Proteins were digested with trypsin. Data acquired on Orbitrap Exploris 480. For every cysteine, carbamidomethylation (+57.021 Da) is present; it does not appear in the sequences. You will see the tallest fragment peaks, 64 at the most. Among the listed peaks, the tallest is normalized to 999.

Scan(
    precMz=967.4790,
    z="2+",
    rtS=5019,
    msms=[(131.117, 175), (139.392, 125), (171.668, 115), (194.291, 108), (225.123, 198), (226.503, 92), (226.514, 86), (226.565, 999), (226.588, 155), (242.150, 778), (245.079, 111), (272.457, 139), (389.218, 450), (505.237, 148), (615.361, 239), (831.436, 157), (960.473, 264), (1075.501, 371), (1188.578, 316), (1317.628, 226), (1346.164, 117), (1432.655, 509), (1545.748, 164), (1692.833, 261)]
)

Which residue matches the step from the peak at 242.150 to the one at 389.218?
Here the gap is 147.068, a match for phenylalanine (F) with its residue mass of 147.068.

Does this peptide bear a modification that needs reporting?
The answer is no.

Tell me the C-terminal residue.
The residue is arginine (R).

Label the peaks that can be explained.
* 615.361 = y5+
* 831.436 = y7+ +TD
* 960.473 = y8+ +E
* 1075.501 = y9+ +D
* 1188.578 = y10+ +L
* 1317.628 = y11+ +E
* 1432.655 = y12+ +D
* 1545.748 = y13+ +I
* 242.150 = b2+ +IQ
* 389.218 = b3+ +F
* 225.123 = b2-NH3+
* 245.079 = int(DE)

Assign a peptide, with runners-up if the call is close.
  IQFIDELDETDNVNLR: almost certain

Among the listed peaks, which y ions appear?
y5, y7, y8, y9, y10, y11, y12 and y13.

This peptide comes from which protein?
LuxR family transcriptional regulator (ENT72_04000, A0A172T467, Fervidobacterium pennivorans), residues 473 to 488 (shared; other genes: 3).

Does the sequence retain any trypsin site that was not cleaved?
None.

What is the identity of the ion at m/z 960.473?
Peak m/z 960.473 -> y8+: the last 8 residues (ETDNVNLR), charge 1+.